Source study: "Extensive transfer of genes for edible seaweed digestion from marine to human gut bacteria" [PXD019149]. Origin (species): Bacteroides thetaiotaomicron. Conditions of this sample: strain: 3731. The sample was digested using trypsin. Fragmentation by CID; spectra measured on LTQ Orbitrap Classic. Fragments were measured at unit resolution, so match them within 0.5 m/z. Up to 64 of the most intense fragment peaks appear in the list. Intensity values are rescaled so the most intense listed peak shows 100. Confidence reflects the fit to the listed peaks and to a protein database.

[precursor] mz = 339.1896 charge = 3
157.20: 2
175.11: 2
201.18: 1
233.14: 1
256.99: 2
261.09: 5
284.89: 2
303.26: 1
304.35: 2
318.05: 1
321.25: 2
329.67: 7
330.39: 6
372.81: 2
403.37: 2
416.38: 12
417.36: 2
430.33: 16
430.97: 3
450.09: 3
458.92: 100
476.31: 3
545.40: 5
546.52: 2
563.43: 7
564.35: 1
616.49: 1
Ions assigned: y2 at 304.35; y7^2 at 430.33; y8^2 at 458.92
Possible sequences:
  VGDKVNVER	secure
Elemental formula: C42H74N14O15
Monoisotopic mass: 1014.5458 Da
Precursor error: +1.1 ppm
Cleavages seen: 3 of 8
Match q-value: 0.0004
Protein match: Riboflavin synthase (ribE, A0A0P0EZ39)
Observed mass: 1014.547 Da